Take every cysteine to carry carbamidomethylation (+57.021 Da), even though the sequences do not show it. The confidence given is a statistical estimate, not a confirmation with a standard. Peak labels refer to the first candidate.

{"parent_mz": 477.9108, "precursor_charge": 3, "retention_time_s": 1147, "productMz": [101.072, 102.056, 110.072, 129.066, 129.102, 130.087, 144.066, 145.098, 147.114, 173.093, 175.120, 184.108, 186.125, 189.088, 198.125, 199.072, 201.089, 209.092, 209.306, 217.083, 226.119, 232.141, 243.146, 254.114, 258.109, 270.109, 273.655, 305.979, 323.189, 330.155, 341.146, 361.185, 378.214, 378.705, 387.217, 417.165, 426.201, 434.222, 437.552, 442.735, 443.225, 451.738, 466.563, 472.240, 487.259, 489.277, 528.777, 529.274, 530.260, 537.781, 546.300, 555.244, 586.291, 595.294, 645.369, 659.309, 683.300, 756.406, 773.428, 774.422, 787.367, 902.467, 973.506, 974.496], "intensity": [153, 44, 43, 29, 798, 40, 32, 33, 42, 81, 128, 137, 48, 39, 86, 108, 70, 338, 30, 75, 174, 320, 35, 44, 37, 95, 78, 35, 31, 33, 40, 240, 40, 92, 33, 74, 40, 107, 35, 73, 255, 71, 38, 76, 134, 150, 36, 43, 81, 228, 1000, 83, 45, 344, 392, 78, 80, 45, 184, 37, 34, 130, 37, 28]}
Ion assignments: [(175.120, "y1 +R"), (232.141, "y2 +G"), (361.185, "y3 +E"), (489.277, "y4 +K"), (546.300, "y5 +G"), (273.655, "y5^2"), (645.369, "y6 +V"), (323.189, "y6^2"), (773.428, "y7 +Q"), (387.217, "y7^2"), (902.467, "y8 +E"), (451.738, "y8^2"), (973.506, "y9 +A"), (487.259, "y9^2"), (537.781, "y10^2 +T"), (595.294, "y11^2 +D"), (243.146, "b2 +NK"), (530.260, "b5 +DTA"), (659.309, "b6 +E"), (330.155, "b6^2"), (787.367, "b7 +Q"), (529.274, "y5-NH3"), (756.406, "y7-NH3"), (378.214, "y7-H2O^2"), (378.705, "y7-NH3^2"), (442.735, "y8-H2O^2"), (443.225, "y8-NH3^2"), (528.777, "y10-H2O^2"), (586.291, "y11-H2O^2"), (226.119, "b2-NH3"), (341.146, "b3-NH3"), (472.240, "precursor-NH3^3"), (145.098, "internal-TA-CO"), (173.093, "internal-TA"), (186.125, "internal-GK"), (189.088, "internal-DT-CO"), (199.072, "internal-DT-H2O"), (201.089, "internal-AE"), (217.083, "internal-DT"), (258.109, "internal-EQ"), (417.165, "internal-DTAE"), (101.072, "immonium Q"), (102.056, "immonium E")]
Proposed peptide: NKDTAEQVGKEGR 0.95
Modifications: none
Chemical formula: C57H98N20O23
Monoisotopic mass: 1430.7114 Da
Share of listed intensity explained: 71%
Bonds covered: 11 of 12
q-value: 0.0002
Source protein: Ankyrin repeat and SAM domain-containing protein 4B (ANKS4B, Q8N8V4)
Organism: Homo sapiens
Observed mass: 1430.711 Da
Order taken from the database: N1-K2

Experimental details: Sample origin: Homo sapiens. Conditions of this sample: run type: fraction series; material: kidney cortex biopsy, pooled; fraction: gel slice 13. Digestion was done with trypsin. Spectra were acquired on Q Exactive HF.